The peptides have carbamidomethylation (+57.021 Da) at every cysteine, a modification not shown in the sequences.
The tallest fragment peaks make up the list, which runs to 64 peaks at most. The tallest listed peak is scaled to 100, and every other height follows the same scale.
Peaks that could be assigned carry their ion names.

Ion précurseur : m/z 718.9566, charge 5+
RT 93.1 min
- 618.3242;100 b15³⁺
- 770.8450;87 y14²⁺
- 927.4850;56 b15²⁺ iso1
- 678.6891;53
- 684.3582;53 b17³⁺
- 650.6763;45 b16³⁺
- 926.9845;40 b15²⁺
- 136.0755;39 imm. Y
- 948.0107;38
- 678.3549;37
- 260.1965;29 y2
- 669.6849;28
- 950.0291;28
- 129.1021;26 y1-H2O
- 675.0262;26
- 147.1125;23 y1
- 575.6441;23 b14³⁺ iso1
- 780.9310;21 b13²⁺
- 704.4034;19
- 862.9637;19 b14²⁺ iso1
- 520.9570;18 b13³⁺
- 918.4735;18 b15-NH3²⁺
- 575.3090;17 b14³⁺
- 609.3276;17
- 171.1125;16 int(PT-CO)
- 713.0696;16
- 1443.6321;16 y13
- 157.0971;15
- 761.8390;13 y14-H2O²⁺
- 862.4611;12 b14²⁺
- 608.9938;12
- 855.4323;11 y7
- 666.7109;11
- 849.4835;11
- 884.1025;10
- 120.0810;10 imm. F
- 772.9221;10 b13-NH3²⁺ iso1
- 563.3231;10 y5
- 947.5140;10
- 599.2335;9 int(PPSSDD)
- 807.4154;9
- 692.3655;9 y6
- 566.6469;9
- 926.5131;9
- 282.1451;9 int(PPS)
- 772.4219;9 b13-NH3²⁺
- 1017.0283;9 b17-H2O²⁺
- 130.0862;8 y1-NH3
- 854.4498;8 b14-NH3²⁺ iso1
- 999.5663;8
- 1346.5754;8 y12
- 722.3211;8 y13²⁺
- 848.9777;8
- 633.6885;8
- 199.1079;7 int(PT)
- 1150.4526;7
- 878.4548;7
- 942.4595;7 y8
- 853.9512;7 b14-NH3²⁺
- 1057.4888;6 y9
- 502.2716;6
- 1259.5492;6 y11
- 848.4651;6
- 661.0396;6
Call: LRWSRARVSFPFGYEPTPPSSDDSYETAMLK
P(correct): 0.99
Lower-ranked matches: none close
Molecular formula: C162H240N42O49S | Calculated monoisotopic mass: 3589.7300 Da | Precursor mass error: +4.6 ppm | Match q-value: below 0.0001 | From protein: Cleavage and polyadenylation specificity factor subunit 1 (LOC113499249, A0A7E5W4M1) | Position in protein: 917-947 | Precursor neutral mass: 3589.747 Da | Order not fixed by the main ion series: L1-G13, S21-D22, T27-M29

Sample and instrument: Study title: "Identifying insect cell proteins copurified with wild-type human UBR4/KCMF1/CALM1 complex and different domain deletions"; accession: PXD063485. In terms of species, the sample is from Trichoplusia ni. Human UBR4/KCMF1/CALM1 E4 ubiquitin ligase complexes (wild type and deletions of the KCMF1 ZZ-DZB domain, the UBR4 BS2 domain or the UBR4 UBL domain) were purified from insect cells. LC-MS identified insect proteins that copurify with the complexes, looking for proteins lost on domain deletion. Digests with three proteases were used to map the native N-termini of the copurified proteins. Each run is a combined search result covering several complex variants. Sample conditions: strain: High Five cells; material: purified recombinant human UBR4/KCMF1/CALM1 complex with copurified insect proteins; extract: HisTrap affinity and size-exclusion purification. The digestion used trypsin. Spectra from Orbitrap Exploris 480, fragmentation method HCD.